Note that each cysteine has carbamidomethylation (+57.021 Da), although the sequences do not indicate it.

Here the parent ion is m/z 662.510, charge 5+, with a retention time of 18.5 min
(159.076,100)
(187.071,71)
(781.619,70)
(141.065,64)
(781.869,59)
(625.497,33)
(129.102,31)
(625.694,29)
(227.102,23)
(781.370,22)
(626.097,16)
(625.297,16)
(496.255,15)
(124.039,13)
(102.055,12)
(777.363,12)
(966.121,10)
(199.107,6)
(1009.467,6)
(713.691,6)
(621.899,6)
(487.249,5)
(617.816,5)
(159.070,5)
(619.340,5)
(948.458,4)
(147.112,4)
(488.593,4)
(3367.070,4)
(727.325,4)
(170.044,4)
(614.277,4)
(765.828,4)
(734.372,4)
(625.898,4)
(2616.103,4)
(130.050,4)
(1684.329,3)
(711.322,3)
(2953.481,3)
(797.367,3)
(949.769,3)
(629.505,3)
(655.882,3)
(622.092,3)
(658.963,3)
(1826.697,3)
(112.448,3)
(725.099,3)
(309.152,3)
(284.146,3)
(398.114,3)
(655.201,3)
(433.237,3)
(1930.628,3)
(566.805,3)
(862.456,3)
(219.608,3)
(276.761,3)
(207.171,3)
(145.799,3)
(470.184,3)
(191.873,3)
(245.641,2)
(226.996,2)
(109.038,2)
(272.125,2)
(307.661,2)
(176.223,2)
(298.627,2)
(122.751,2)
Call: GEPENEEKEENKSSEETKKDEKDQSKEK - 90%
Modified residues: none | Calculated monoisotopic mass: 3307.5175 Da | Explained intensity: 46% | Cleavages seen: 10 of 27 | Protein match: Heterochromatin protein 1-binding protein 3 (HP1BP3, Q5SSJ5) | Protein positions: 98-125 | Taxon: Homo sapiens | Neutral mass: 3307.514 Da | Residues whose order the peaks leave open: G1-E2, P3-E4, N5-K12, S13-E16, T17-K18, K19-D20, Q24-E27
Peak annotations: {"y(1)": 147.11, "y(5)": 619.34, "y(6)": 734.37, "y(7)": 862.46, "y(8)^2": 496.26, "y(10)^2": 617.82, "y(12)^3": 488.59, "y(16)^2": 948.46, "y(24)^3": 966.12, "y(26)^5": 625.30, "b(2)": 187.07, "y(1)-H2O": 129.10, "y(8)-H2O^2": 487.25, "a(2)": 159.08, "internal EPEN": 470.18, "internal PENEEK": 727.33, "imm. E": 102.06, "y(26)^5+i": 625.50, "y(26)^5+2i": 625.69, "y(26)^5+3i": 625.90}

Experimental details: The biological source of the sample is Homo sapiens. Sample details: method: strong cation exchange fractionation; extract: strong cation exchange peptide fraction; fraction: SCX fraction 4. The digestion used trypsin. Fragmentation | HCD.